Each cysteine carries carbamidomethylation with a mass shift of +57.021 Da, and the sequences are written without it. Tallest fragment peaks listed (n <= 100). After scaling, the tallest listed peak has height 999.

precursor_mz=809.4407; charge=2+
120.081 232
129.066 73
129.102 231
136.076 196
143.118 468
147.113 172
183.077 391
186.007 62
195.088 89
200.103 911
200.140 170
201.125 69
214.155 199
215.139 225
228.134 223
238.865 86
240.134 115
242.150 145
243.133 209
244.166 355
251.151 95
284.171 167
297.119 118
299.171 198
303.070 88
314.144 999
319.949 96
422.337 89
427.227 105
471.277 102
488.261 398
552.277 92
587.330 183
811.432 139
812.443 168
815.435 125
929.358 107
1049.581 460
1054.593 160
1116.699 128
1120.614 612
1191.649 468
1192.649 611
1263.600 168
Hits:
  AQNLAASLYVVFGHK | 0.99
Modified residues: none
Formula: C75H116N20O20
Monoisotopic mass: 1616.8675 Da
Share of listed intensity explained: 68%
Bonds covered: 9 of 14
Protein: Fructose-1,6-bisphosphatase class 1 (fbp, O25936)
Location: 123-137
Species: Helicobacter pylori
Order taken from the database: A1-Q2, S7-V10, F12-G13
Peak identities: {"y_1": 147.113, "y_2": 284.171, "y_4": 488.261, "y_5": 587.330, "y_9": 1049.581, "y_10": 1120.614, "y_11": 1191.649, "b_2": 200.103, "b_3": 314.144, "b_4": 427.227, "y_1-H2O": 129.102, "b_2-NH3": 183.077, "b_3-NH3": 297.119, "b_6-NH3": 552.277, "internal GH": 195.088, "internal NL-CO": 200.140, "internal SL": 201.125, "internal NL": 228.134, "internal NLA": 299.171, "Imm-F": 120.081, "Imm-Y": 136.076, "y_11 isotope": 1192.649}

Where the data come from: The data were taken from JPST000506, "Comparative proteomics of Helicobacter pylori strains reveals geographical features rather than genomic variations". Sample conditions: organism: Helicobacter pylori. enzyme=trypsin.